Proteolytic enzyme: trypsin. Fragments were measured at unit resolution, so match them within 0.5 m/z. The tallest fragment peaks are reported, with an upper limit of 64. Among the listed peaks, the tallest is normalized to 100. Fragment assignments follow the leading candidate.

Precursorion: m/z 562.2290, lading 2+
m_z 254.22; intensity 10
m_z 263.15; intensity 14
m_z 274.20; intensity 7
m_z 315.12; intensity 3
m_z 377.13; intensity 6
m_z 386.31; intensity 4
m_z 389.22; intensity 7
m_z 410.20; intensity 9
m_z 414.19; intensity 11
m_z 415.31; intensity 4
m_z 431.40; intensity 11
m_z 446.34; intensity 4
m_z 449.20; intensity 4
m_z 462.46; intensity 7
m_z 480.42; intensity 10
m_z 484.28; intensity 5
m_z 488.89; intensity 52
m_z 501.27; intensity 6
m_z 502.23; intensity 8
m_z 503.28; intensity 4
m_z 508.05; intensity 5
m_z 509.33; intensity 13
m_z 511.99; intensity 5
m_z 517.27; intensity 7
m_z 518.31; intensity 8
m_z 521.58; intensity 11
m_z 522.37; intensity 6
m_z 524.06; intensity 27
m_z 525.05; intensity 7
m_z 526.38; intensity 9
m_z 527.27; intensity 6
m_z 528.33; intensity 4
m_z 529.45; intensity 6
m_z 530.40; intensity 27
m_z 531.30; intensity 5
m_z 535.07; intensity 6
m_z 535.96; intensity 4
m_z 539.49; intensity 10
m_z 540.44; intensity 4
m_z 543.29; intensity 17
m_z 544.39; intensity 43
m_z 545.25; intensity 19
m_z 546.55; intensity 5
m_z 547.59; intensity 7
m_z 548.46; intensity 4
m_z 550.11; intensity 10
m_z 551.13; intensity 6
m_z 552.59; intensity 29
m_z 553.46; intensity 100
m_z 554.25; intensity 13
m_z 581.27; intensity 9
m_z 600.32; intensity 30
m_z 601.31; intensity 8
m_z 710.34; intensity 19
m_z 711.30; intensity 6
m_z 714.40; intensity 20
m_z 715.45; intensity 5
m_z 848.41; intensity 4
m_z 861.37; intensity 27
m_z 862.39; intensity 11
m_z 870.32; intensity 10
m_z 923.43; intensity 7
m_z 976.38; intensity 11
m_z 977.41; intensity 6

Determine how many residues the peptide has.
Number of residues: 9.

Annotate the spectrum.
263.15 → y2 +DE
410.20 → y3 +M(+15.99)
524.06 → y4 +N
710.34 → y6 +SV
870.32 → y7 +C(+57.02)
254.22 → b2 +RP
414.19 → b3 +C(+57.02)
501.27 → b4 +S
600.32 → b5 +V
714.40 → b6 +N
861.37 → b7 +M(+15.99)
431.40 → b7^2
976.38 → b8 +D
488.89 → b8^2
484.28 → b4-NH3
386.31 → a3
553.46 → prec-H2O^2
415.31 → b3 M+1
525.05 → y4 M+1
601.31 → b5 M+1
711.30 → y6 M+1
715.45 → b6 M+1
862.39 → b7 M+1
977.41 → b8 M+1

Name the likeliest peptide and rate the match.
RPC(+57.02)SVNM(+15.99)DE
Probability correct: 99%
Other candidates: none in contention

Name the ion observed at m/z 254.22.
m/z: 254.22 | Ion: b2 | Description: the first 2 residues (RP), charge 1+

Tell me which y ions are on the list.
y2, y3, y4, y6 and y7.